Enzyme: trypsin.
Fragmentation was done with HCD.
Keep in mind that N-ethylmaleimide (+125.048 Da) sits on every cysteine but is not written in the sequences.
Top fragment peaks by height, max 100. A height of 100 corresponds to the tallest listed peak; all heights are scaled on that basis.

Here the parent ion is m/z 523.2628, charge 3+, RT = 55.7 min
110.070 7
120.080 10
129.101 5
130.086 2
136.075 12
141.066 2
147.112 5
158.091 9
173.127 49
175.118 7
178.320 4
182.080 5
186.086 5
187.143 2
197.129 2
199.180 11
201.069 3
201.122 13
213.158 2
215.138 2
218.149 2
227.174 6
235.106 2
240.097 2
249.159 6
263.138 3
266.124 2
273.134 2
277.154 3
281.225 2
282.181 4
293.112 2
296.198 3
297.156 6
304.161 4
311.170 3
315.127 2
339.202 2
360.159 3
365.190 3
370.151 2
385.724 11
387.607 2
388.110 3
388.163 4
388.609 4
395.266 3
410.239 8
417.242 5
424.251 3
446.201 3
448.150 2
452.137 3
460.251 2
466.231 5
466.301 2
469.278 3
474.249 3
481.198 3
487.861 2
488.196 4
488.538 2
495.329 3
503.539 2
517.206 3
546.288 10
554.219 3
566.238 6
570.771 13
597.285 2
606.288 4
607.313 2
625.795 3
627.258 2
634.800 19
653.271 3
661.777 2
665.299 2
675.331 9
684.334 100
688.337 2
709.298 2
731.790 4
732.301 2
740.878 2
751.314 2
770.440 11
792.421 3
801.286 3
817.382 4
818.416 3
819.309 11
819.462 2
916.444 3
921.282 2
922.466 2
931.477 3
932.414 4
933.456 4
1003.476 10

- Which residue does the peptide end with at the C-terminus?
  K, that is, lysine.

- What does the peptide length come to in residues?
  Residue count: 14.

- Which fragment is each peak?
  110.07 Imm-H, 129.10 y1-H2O, 130.09 y1-NH3, 147.11 y1, 173.13 a2, 201.12 b2, 213.16 int(IV), 218.15 y2, 266.12 int(GAH), 282.18 b3-H2O, 339.20 b4-H2O, 365.19 int(VGAH), 410.24 b5-H2O, 446.20 y3, 570.77 y9 2+, 597.29 y10-H2O 2+, 606.29 y10 2+, 625.80 y11-H2O 2+, 634.80 y11 2+, 675.33 y12-H2O 2+, 684.33 y12 2+, 688.34 y5, 740.88 y13 2+, 817.38 y6, 916.44 y7, 1003.48 y8

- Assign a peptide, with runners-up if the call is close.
  SIVGAHSVEELCAK (confident)

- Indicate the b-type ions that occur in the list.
  b2.

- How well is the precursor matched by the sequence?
  Since the calculated m/z is 523.2643, the error works out to -2.9 ppm.

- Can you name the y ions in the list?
  y1, y2, y3, y5, y6, y7, y8, y9, y10, y11, y12 and y13.

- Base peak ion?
  m/z 684.334 is y12 2+: the last 12 residues (VGAHSVEELCAK), charge 2+.